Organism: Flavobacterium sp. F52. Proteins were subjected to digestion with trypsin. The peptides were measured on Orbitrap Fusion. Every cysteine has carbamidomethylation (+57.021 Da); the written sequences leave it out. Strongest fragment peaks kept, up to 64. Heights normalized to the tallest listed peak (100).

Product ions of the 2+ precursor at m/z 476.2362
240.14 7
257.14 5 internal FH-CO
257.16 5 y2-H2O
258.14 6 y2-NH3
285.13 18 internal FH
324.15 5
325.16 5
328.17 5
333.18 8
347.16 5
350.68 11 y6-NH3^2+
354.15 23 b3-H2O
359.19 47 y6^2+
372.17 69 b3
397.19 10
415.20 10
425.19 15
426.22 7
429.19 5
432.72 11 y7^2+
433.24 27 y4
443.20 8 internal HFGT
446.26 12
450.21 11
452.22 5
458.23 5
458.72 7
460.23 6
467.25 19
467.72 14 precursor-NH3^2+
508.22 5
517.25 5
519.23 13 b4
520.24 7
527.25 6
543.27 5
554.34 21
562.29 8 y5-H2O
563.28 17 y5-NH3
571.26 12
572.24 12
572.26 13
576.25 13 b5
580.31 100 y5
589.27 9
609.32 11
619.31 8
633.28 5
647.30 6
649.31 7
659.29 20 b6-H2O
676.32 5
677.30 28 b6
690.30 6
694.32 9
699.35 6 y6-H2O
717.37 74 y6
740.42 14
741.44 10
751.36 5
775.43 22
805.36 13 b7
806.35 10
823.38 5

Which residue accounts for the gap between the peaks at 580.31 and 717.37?
With a residue mass of 137.06, histidine (H) matches the gap of 137.06.

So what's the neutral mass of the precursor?
It is 950.458 Da, since (m/z − 1.00728) × 2 gives that value.

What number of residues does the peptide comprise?
The peptide has 8 residues.

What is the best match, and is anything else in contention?
SFHFGTQK (prob. 99%)

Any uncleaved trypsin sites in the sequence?
No, none.

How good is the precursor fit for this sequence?
Calculation gives m/z 476.2378, hence an error of -3.3 ppm.

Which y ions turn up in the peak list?
y4, y5, y6 and y7.

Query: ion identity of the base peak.
The annotation at m/z 580.31 is y5, which stands for the last 5 residues (FGTQK), charge 1+.